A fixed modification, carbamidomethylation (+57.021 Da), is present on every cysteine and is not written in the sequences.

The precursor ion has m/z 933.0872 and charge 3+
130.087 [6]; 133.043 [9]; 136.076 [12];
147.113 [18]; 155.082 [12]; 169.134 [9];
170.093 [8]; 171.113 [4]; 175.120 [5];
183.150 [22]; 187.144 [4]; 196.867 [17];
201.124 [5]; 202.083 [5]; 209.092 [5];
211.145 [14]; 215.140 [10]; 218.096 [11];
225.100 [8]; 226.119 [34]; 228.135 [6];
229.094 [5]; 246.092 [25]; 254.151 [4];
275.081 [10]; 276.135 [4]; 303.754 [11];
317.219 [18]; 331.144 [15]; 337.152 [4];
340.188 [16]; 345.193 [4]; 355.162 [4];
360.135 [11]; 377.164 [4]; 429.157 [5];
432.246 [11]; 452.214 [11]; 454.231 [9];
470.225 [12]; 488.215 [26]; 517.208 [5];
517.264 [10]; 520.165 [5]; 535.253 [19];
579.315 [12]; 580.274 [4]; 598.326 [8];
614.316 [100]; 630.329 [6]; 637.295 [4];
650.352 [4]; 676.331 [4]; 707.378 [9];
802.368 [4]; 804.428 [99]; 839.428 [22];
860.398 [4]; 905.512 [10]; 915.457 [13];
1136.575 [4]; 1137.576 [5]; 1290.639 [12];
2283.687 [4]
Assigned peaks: 147.113 y1 +K, 317.219 y3 +GL, 432.246 y4 +D, 579.315 y5 +F, 650.352 y6 +A, 707.378 y7 +G, 804.428 y8 +P, 1136.575 y11 +GFQ, 246.092 b2 +NM, 360.135 b3 +N, 520.165 b4 +C, 130.087 y1-NH3, 915.457 y9-NH3, 218.096 a2, 226.119 int(PGA), 229.094 int(GGN), 276.135 int(GAF), 340.188 int(PLE), 454.231 int(NPLE), 488.215 int(PGAFD), 517.208 int(NCIE), 133.043 immonium C(cam), 1137.576 y11 13C
What it could be:
#1 NMNCIEMGGNPLENSGFQPGAFDGLK, highly likely, 90%
Formula: C118H181N33O40S3; Calculated monoisotopic mass: 2796.2306 Da; Error: +3.3 ppm; Share of listed intensity explained: 45%; Backbone bonds with an ion: 11 of 25; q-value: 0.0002; Protein's organism: Equus caballus; Neutral mass: 2796.240 Da; Order taken from the database: N1-M2, I5-S15, G16-Q18, G24-L25

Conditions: Species: Equus caballus. nanoLC C18 90-min gradient, Q Exactive HF data-dependent top-16 HCD, label-free quantification. Peptides were generated by digestion with trypsin. Which instrument? Q Exactive HF.